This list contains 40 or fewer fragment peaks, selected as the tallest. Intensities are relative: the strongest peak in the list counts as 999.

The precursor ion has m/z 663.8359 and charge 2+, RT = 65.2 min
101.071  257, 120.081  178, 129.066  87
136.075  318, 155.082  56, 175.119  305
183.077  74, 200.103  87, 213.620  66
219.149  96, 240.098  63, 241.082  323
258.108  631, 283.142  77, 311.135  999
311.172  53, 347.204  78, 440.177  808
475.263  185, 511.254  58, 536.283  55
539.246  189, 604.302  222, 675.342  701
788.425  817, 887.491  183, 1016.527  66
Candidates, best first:
1. (pyro)-QAQEVIAEQATR - medium, 75%
2. (pyro)-QAQEVLAEQATR - very low, 20%
Mass alone cannot separate the I and L versions.
Measured neutral mass: 1325.657 Da
Explained peaks, assuming the first:
101.071  Q immonium
155.082  a2
175.119  y1
183.077  b2
200.103  internal AQ
240.098  internal QE-H2O
258.108  internal QE
283.142  a3
311.135  b3
347.204  y3
440.177  b4
475.263  y4
511.254  a5
539.246  b5
604.302  y5
675.342  y6
788.425  y7
887.491  y8
1016.527  y9

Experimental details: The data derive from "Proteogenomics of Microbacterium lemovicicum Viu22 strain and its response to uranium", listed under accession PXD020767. Species of origin: Microbacterium sp. LEw-1055. Experimental condition: strain: Viu22. Proteins were subjected to digestion with trypsin. Spectra were acquired on Q Exactive HF.